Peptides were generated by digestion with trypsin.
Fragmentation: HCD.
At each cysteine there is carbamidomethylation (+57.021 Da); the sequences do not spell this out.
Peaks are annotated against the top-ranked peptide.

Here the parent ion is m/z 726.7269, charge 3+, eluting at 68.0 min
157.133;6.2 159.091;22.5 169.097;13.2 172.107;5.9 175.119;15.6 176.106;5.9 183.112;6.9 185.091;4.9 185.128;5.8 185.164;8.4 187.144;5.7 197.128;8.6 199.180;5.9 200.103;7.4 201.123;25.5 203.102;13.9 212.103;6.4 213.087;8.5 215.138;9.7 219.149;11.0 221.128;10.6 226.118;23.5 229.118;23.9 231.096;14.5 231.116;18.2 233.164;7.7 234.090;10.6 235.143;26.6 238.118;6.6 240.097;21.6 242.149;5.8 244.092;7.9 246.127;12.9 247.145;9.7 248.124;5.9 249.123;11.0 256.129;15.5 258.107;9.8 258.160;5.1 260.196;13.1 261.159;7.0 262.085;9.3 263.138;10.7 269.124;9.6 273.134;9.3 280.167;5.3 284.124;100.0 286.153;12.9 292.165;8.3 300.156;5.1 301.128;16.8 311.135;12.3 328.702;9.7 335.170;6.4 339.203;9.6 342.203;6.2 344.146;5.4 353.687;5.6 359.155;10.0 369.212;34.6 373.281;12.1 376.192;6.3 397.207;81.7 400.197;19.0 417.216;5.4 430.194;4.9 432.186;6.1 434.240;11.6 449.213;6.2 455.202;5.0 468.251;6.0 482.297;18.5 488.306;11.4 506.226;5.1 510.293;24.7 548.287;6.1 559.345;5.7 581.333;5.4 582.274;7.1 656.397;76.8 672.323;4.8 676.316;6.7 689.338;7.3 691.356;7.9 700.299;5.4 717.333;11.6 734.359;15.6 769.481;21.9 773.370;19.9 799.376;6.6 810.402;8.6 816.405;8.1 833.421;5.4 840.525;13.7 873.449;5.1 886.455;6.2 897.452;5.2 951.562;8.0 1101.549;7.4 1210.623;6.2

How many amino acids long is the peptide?
Length: 18 residues.

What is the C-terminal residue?
K = lysine.

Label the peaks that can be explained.
internal-PAD 284.124 | internal-LPAD 397.207 | y6 656.397 | a2 235.143 | internal-PADLI 510.293 | imm. W 159.091 | y7 769.481 | internal-NWV 400.197 | b5 734.359 | y8 840.525 | y2 260.196 | y3 373.281 | b5-NH3 717.333 | b3 434.240 | y4 488.306 | b2 263.138 | internal-TEQ 359.155 | y6²⁺ 328.702 | b6-NH3 816.405 | y9-NH3 951.562 | internal-YK(carb)N 449.213 | internal-DLI 342.203 | b4 548.287 | y5 559.345 | y3²⁺ 187.144 | b6 833.421 | b6²⁺ 417.216 | internal-ADL 300.156 | internal-FTEQ 506.226 | internal-TEQA 430.194

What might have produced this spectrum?
VYK(carb)NWVFTEQALPADLIK (probable)

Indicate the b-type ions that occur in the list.
b2, b3, b4, b5 and b6.

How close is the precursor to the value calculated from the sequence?
Expected m/z 726.7246; deviation +3.1 ppm.